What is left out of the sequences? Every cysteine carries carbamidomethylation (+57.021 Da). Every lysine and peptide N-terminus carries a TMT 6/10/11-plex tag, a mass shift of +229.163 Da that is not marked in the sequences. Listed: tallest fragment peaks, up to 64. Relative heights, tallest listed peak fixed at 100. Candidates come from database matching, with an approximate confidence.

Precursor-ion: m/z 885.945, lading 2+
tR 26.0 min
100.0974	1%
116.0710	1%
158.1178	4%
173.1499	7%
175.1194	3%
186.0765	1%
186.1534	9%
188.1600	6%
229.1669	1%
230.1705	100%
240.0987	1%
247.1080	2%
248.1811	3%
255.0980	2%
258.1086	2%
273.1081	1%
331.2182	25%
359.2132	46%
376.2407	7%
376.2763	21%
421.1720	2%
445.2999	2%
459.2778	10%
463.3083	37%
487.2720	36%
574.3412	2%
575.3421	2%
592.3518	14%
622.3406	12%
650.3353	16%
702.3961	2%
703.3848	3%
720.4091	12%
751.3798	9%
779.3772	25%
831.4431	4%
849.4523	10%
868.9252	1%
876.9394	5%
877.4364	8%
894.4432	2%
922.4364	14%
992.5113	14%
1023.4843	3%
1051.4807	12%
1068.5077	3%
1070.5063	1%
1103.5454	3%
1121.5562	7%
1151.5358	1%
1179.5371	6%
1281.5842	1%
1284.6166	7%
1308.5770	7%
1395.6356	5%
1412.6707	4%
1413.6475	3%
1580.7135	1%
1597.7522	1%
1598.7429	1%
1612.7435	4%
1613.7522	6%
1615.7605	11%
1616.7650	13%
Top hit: EQYEE[+14.0157]EQESK (90%)
Matched intensity: 83%
Backbone bonds with an ion: 9 of 9
Species: Mus musculus
Stretches of unproven order: none
Identified fragments:
230.1705: cleaved tag
359.2132: b1+
463.3083: y2+
487.2720: b2+
331.2182: a1+
779.3772: b4+
376.2763: y1+
650.3353: b3+
592.3518: y3+
922.4364: b5+
992.5113: y6+
1051.4807: b6+
720.4091: y4+
622.3406: a3+
849.4523: y5+
459.2778: a2+
751.3798: a4+
877.4364: precursor-NH3++
1284.6166: y8+
1121.5562: y7+
1308.5770: b8+
1179.5371: b7+
876.9394: precursor-H2O++
831.4431: y5-H2O+
1412.6707: y9+
1023.4843: a6+
703.3848: y4-NH3+
1103.5454: y7-H2O+
702.3961: y4-H2O+
894.4432: a5+
421.1720: int. QYE
445.2999: y2-H2O+
255.0980: int. EE[+14.0157]-H2O
574.3412: y3-H2O+
258.1086: int. EQ
1151.5358: a7+
273.1081: int. EE[+14.0157]
240.0987: int. EQ-H2O

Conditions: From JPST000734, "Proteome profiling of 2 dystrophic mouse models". The sample derives from Mus musculus. Experimental condition: strain: C57BL/6 background; material: tibialis anterior muscle; health: mixed: healthy and Duchenne muscular dystrophy models; multiplexed genotypes: wild type, mdx, mdx52 (3 mice each); fraction: IEF fraction 25. Enzymatic digestion was performed using trypsin. Recorded with HCD fragmentation (instrument: Q Exactive).